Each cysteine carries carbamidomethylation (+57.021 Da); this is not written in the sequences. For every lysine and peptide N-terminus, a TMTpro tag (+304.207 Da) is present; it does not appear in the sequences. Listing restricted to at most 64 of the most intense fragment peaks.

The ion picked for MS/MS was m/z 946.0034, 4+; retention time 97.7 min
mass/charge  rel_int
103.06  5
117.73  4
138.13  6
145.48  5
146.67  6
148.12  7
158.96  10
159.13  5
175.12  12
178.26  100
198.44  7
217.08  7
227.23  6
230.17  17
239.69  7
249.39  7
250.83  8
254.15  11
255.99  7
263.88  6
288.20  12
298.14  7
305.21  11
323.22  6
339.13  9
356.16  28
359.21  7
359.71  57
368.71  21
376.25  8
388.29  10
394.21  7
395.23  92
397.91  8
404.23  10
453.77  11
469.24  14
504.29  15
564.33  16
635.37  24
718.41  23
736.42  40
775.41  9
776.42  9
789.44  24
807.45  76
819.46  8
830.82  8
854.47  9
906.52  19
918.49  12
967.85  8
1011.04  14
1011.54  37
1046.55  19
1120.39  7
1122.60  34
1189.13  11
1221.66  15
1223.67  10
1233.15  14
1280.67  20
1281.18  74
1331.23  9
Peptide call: ASTATAVTDVPSGNLAGAGEAGKLEEVMQELR (prob. 90%)
PTMs: only the fixed ones
Calculated monoisotopic mass: 3779.9861 Da
Precursor mass error: -0.4 ppm
Matched intensity: 38%
Bond coverage: 14 of 31
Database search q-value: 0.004
From protein: Coronin-1B (Coro1b, Q9WUM3)
Position in protein: 425-456
Measured neutral mass: 3779.984 Da
Residues whose order the peaks leave open: S2-T3, T8-D9, P11-L15, G17-G19, E20-E26, V27-E30
Fragment assignments:
- 175.12: y1
- 288.20: y2
- 775.41: y6
- 918.49: y13²⁺
- 1011.04: y16²⁺
- 1046.55: y17²⁺
- 1280.67: y22²⁺
- 376.25: b1
- 564.33: b3
- 635.37: b4
- 736.42: b5
- 807.45: b6
- 906.52: b7
- 1122.60: b9
- 1221.66: b10
- 718.41: b5-H2O
- 789.44: b6-H2O
- 356.16: int PSGN
- 469.24: int PSGNL
- 305.21: tag ion

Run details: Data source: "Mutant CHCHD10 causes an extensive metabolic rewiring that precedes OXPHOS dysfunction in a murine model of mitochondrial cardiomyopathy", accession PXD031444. The sample was prepared from Mus musculus. Heart tissue was minced, homogenized and lysed in 9 M urea, 50 mM Tris pH 8 with phosphatase and protease inhibitors. LC-MS/MS was run on an Orbitrap Fusion Lumos. Digestion enzyme: trypsin. Acquired on Orbitrap Fusion Lumos with HCD.